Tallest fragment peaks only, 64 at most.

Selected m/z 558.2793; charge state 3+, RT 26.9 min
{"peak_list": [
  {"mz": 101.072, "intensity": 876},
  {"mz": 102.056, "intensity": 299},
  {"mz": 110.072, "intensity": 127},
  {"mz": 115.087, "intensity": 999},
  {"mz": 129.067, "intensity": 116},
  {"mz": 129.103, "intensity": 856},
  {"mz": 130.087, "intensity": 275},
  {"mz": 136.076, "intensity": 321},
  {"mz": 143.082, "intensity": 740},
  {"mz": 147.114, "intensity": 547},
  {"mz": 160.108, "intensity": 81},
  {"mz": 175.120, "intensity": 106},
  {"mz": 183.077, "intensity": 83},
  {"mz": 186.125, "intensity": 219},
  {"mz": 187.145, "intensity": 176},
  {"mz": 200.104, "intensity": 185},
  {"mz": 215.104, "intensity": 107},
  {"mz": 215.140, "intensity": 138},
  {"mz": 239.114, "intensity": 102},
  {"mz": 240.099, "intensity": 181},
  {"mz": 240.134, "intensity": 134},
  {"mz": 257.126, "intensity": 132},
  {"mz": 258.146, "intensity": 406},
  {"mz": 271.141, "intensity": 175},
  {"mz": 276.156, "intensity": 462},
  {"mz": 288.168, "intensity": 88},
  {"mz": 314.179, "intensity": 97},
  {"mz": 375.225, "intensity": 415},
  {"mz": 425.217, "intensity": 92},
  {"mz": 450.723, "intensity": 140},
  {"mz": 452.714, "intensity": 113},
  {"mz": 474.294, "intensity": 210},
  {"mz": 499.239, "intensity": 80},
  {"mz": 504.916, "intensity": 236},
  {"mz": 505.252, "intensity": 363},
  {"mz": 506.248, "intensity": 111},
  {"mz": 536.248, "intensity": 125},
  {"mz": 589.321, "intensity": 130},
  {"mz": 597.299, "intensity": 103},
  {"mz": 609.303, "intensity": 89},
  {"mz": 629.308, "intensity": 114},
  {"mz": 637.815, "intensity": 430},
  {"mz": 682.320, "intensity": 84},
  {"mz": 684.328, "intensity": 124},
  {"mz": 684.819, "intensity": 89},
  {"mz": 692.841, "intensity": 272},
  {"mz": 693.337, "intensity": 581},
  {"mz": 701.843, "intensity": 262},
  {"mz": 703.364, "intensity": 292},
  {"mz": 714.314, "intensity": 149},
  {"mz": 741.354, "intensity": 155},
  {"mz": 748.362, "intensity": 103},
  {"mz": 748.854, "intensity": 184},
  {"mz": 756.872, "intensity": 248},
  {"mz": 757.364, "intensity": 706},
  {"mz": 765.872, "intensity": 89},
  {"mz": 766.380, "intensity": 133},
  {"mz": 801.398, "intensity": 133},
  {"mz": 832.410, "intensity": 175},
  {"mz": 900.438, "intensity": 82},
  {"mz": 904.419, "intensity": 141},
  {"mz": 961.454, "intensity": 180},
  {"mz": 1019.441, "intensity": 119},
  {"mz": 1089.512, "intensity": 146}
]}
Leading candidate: AAQQGKQEENDVVEK
Reliability: near certain
PTMs: none; Calculated mass: 1671.8064 Da; Bonds covered: 14 of 14; Protein's organism: Homo sapiens; Neutral mass: 1671.816 Da; Order not fixed by the main ion series: none
Fragment annotation:
m/z 115.087: a2+
m/z 101.072: immonium Q
m/z 129.103: y1-H2O+
m/z 143.082: b2+
m/z 757.364: y13-NH3++
m/z 693.337: y12-NH3++
m/z 147.114: y1+
m/z 276.156: y2+
m/z 637.815: y11++
m/z 375.225: y3+
m/z 258.146: y2-H2O+
m/z 102.056: immonium E
m/z 703.364: y6+
m/z 130.087: y1-NH3+
m/z 692.841: y12-H2O++
m/z 701.843: y12++
m/z 756.872: y13-H2O++
m/z 186.125: internal GK
m/z 474.294: y4+
m/z 200.104: internal AQ
m/z 961.454: y8+
m/z 271.141: b3+
m/z 832.410: y7+
m/z 1089.512: y9+
m/z 801.398: y14++
m/z 766.380: y13++ 13C
m/z 257.126: internal QQ
m/z 589.321: y5+
m/z 536.248: y9-H2O++
m/z 629.308: y11-NH3++
m/z 215.104: internal DV
m/z 765.872: y13++
m/z 609.303: y10++

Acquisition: Origin (species): Homo sapiens. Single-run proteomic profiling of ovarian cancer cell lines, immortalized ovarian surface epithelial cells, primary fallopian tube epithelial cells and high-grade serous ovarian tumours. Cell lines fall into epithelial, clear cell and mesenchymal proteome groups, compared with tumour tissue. Conditions of this sample: material: cell line; strain: TYKNU. The proteins underwent trypsin digestion. Fragmentation used: HCD.